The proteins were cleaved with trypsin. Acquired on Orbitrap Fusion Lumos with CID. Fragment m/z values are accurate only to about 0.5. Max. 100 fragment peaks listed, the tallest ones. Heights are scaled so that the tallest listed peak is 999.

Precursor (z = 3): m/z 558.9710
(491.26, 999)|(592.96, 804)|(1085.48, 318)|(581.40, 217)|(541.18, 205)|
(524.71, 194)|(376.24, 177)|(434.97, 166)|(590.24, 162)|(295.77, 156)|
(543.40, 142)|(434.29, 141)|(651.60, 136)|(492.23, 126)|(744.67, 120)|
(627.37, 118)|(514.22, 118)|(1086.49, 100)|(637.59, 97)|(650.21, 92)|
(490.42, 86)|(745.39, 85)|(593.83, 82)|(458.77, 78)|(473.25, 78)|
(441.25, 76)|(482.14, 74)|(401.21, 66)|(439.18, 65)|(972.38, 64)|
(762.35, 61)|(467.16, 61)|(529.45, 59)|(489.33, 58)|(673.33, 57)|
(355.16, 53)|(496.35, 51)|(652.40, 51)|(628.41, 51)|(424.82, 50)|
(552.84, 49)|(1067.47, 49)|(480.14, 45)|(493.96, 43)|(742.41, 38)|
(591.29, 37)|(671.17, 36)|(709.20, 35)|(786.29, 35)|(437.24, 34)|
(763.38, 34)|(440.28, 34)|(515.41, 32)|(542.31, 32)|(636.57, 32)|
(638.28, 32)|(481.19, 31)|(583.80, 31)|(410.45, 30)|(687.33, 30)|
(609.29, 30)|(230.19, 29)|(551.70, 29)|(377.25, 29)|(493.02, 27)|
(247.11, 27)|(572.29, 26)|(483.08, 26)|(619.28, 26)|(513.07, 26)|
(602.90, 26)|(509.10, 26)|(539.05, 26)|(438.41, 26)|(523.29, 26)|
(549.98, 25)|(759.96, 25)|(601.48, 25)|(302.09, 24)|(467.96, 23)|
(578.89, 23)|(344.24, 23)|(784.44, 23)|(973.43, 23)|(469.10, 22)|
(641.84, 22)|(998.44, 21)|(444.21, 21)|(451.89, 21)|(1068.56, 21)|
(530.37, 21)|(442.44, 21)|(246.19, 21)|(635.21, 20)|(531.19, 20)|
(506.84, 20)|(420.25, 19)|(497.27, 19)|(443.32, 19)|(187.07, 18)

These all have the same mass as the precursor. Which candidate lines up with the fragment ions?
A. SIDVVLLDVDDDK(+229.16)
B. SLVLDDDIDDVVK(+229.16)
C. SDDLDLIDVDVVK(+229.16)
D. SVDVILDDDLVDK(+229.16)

D; SVDVILDDDLVDK(+229.16).

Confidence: 99%
What each peak is: 491.26 -> y2, 592.96 -> b11 2+, 1085.48 -> b10, 581.40 -> y8 2+, 524.71 -> y7 2+, 376.24 -> y1, 590.24 -> y3, 295.77 -> y3 2+, 543.40 -> b10 2+, 492.23 -> y2 isotope, 744.67 -> y11 2+, 627.37 -> b6, 514.22 -> b5, 1086.49 -> b10 isotope, 637.59 -> y9 2+, 650.21 -> b12 2+, 473.25 -> y2-H2O, 401.21 -> b4, 972.38 -> b9, 628.41 -> b6 isotope, 742.41 -> b7, 591.29 -> y3 isotope, 515.41 -> b5 isotope, 687.33 -> y10 2+, 377.25 -> y1 isotope, 302.09 -> b3, 973.43 -> b9 isotope, 187.07 -> b2